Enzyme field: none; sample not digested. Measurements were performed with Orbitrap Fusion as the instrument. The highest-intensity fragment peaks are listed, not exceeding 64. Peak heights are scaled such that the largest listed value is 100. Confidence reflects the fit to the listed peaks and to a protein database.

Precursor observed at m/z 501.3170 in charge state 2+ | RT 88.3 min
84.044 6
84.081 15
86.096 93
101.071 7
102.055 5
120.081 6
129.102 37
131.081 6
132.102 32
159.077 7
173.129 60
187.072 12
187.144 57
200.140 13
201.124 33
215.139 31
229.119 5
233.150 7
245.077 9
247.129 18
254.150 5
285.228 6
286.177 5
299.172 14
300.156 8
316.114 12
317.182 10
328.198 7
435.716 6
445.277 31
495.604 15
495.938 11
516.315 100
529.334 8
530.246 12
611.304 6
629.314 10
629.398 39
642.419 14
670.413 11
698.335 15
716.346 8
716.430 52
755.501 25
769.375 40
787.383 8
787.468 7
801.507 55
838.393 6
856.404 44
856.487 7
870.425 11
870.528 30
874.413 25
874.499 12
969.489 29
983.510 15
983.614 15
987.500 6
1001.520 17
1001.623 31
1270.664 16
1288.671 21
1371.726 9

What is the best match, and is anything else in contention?
SLSKILLDI (confidence 99%)

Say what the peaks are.
ion	m/z
immonium K-NH3	84.08
immonium L/I	86.10
y1	132.10
a2	173.13
b2	201.12
y2-H2O	229.12
y2	247.13
b5	529.33
b6	642.42
b7	755.50
y7	801.51
b8	870.53
prec	1001.62

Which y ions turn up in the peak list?
y1, y2 and y7.

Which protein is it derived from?
Forkhead box protein M1 (FOXM1, Q08050), residues 730 to 738.

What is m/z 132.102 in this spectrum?
m/z 132.102 corresponds to y1, i.e. the last residue (I), charge 1+.

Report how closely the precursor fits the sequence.
From the calculated m/z, 501.3157, an error of +2.6 ppm follows.